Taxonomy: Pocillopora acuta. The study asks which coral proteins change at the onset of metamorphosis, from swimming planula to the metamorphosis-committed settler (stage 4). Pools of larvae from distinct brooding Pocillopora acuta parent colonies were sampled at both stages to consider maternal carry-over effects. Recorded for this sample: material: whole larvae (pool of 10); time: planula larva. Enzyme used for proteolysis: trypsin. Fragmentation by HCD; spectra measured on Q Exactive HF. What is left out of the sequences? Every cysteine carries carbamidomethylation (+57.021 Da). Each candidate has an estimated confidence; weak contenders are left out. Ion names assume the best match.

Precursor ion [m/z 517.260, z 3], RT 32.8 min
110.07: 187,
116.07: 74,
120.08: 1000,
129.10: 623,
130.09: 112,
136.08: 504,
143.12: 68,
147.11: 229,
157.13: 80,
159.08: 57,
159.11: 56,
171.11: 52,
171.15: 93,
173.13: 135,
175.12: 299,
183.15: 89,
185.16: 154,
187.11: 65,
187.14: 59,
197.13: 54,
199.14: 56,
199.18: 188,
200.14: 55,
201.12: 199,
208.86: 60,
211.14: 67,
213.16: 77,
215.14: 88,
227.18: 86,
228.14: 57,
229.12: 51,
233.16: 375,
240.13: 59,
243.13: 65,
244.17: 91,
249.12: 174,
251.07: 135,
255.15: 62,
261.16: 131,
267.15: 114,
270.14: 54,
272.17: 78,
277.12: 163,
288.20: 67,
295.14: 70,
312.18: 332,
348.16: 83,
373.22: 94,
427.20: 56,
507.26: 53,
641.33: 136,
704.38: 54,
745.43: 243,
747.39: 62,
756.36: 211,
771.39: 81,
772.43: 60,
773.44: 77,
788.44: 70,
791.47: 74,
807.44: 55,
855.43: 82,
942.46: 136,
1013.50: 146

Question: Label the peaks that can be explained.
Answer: y1 +R (175.12), y2 +H (312.18), y3 +D (427.20), y5 +TI (641.33), y6 +D (756.36), y7 +V (855.43), y8 +S (942.46), y9 +A (1013.50), y9^2 (507.26), b2 +IF (261.16), a2 (233.16), internal-FEA (348.16), immonium H (110.07), immonium F (120.08)

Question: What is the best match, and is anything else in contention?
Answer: IFFEASVDTIDHR
Estimated probability: 0.99
Could also be: -